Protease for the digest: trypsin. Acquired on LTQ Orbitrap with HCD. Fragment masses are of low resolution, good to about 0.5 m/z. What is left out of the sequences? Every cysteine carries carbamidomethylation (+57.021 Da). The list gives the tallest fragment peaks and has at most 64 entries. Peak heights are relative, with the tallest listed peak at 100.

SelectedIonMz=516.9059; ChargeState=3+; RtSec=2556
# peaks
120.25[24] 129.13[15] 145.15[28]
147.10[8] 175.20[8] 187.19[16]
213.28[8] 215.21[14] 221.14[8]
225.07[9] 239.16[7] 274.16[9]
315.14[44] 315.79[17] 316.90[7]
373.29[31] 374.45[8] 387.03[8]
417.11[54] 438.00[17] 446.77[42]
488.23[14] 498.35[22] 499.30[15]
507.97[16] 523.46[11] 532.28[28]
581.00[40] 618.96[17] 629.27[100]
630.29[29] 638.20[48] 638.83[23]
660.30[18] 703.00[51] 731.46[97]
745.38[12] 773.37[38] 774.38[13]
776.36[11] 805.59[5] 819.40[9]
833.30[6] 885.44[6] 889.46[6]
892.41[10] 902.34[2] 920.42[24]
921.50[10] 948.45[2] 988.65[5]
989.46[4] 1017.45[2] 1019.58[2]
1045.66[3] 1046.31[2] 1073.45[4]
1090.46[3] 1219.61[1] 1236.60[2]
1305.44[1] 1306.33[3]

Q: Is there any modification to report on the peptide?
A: Negative.

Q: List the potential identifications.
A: {"SGEDDRLFPDQNR": "99%"}

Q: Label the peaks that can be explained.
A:
ion	m/z
imm F	120.25
b2 or y2++	145.15
y1	175.20
b3	274.16
y5++	315.14
y3	417.11
y12+++	488.23
y8++	523.46
y4	532.28
y9++	581.00
y5	629.27
y5 13C	630.29
y10++	638.20
b6	660.30
y11++	703.00
y12++	731.46
b7	773.37
b7 13C	774.38
y6	776.36
y7	889.46
b8-H2O	902.34
b8	920.42
b8 13C	921.50
b9	1017.45
y8	1045.66